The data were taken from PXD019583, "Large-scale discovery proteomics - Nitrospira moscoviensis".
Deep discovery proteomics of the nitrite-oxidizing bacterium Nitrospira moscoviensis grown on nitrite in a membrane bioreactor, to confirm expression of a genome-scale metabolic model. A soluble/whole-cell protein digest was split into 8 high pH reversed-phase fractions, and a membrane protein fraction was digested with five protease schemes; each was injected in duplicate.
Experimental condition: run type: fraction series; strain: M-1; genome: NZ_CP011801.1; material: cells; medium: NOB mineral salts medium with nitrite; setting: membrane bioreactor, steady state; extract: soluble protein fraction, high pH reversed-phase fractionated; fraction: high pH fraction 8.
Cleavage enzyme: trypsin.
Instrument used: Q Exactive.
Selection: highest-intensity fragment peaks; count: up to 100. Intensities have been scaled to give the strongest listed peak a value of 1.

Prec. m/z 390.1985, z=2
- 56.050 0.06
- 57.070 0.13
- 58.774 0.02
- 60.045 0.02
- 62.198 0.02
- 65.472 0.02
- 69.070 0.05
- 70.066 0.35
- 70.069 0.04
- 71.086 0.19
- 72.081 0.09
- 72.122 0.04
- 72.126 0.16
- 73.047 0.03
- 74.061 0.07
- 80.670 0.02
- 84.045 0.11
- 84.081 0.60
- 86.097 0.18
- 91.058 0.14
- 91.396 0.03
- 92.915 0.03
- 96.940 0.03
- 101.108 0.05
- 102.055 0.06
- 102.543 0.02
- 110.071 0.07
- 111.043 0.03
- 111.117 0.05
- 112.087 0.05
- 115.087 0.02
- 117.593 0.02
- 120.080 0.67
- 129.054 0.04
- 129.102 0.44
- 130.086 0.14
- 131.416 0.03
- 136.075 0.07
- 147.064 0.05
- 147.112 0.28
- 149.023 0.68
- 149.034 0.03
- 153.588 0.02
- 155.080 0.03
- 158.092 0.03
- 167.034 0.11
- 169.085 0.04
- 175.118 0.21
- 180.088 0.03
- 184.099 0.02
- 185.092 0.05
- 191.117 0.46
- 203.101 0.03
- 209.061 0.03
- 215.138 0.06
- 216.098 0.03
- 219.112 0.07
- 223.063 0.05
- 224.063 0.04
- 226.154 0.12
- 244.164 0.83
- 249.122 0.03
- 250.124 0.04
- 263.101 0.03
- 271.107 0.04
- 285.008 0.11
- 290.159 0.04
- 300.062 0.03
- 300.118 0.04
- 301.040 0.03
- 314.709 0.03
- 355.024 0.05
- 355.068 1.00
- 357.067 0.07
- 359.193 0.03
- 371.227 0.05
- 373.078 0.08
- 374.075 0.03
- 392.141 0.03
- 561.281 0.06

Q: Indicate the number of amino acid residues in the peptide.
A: Residues: 7.

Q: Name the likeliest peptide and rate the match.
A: AFTTDPK
Probability: 0.95

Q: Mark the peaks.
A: 244.164 (y2), 120.080 (imm. F), 84.081 (imm. K-NH3), 191.117 (a2), 129.102 (y1-H2O), 70.066 (imm. P), 147.112 (y1), 130.086 (y1-NH3), 226.154 (y2-H2O), 219.112 (b2), 74.061 (imm. T), 561.281 (y5), 101.108 (imm. K), 359.193 (y3)

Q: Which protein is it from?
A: histidine kinase (NITMOv2_2703, A0A0K2GE31), residues 1537 to 1543.

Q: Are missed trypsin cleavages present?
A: No site was missed.